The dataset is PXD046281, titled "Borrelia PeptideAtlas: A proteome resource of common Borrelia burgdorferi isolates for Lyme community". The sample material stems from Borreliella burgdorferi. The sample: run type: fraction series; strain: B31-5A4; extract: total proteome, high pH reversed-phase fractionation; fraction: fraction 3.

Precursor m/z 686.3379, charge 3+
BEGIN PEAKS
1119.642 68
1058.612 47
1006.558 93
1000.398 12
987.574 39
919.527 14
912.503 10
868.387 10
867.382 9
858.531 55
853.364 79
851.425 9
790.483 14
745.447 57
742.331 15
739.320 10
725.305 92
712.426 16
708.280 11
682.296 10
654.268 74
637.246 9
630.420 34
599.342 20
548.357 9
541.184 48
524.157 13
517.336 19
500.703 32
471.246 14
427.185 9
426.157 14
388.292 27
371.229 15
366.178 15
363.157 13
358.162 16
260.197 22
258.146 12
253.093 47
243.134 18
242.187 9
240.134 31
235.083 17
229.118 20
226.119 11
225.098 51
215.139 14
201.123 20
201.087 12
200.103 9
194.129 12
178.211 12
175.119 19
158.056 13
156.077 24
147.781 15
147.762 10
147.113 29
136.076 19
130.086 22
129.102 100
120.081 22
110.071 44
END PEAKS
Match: (ac)-NMHDLAQM(ox)AEIDLEKIK - 50%; (ac)-NM(ox)HDLAQMAEIDLEKIK - 50%
These differ only in where the modification sits.
Peak identities for the first candidate: 110.071 is imm H, 129.102 is y1-H2O, 130.086 is y1-NH3, 147.113 is y1, 242.187 is y2-H2O, 260.197 is y2, 358.162 is internal EID, 366.178 is internal HDL, 371.229 is internal LEK, 388.292 is y3, 471.246 is internal EIDL, 517.336 is y4, 630.420 is y5, 745.447 is y6, 858.531 is y7, 987.574 is y8, 1058.612 is y9